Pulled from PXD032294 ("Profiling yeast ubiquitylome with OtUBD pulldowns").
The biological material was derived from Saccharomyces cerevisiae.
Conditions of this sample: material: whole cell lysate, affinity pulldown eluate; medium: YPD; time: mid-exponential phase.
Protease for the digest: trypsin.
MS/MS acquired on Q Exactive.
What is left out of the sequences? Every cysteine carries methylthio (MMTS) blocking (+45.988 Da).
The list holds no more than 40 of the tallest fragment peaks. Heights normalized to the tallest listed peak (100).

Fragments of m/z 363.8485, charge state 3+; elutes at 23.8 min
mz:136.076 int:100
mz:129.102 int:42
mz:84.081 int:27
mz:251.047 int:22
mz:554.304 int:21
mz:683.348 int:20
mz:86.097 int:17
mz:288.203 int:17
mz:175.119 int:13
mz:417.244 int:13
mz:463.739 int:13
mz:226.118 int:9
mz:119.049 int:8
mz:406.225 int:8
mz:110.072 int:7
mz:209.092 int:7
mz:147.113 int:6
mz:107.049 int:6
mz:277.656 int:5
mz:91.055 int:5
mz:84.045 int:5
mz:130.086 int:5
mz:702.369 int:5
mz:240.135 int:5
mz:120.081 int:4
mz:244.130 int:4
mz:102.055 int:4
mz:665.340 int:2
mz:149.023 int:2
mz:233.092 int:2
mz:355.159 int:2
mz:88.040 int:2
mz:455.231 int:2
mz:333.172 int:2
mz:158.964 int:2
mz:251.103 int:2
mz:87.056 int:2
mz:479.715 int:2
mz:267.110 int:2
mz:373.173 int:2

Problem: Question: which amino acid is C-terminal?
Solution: R (arginine).

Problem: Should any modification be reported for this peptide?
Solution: Reportable modification: yes; deamidation on Q6.

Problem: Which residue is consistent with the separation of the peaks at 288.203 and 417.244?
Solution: The spacing of 129.041 matches glutamine (Q) with deamidation, whose residue mass is 129.043.

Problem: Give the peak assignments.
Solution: 84.045: E-H2O immonium; 84.081: K-NH3 immonium; 86.097: L/I immonium; 88.040: D immonium; 102.055: E immonium; 110.072: H immonium; 136.076: Y immonium; 175.119: y1+; 244.130: int. DK; 251.103: a2+; 267.110: int. EH; 277.656: y4++; 288.203: y2+; 333.172: y5-H2O++; 355.159: int. DKE-H2O; 373.173: int. DKE; 406.225: y6++; 417.244: y3+; 463.739: y7++; 554.304: y4+; 665.340: y5-H2O+; 683.348: y5+

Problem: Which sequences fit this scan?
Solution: YDKEHQ[Deamidated]IR, 0.99